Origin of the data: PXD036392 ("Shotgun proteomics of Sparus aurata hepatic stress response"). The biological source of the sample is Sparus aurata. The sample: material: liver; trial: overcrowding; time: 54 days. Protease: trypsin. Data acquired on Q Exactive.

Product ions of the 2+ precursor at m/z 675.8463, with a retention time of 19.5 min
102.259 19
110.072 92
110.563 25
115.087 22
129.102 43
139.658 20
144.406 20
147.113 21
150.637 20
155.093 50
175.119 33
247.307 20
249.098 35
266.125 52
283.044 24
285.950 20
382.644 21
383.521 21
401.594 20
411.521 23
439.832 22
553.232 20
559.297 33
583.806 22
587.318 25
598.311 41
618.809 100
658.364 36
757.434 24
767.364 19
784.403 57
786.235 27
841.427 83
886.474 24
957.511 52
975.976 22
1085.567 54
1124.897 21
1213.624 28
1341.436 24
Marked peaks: 175.12 is y1+, 658.36 is y6+, 757.43 is y7+, 886.47 is y8+, 957.51 is y9+, 1085.57 is y10+, 1213.62 is y11+, 266.13 is b2+, 598.31 is y11-H2O++, 249.10 is b2-NH3+, 110.07 is imm(H)
Proposed peptide: HQQAEVAQNAVR (0.99)
Modified residues: none | Calculated mass: 1349.6800 Da | Mass error: -1.5 ppm | Explained intensity: 35% | Backbone bonds with an ion: 7 of 11 | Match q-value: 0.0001 | Protein match: Junction plakoglobin a (JUP, A0A671TTF4) | Protein positions: 453-464 | Protein's organism: Sparus aurata | Measured neutral mass: 1349.678 Da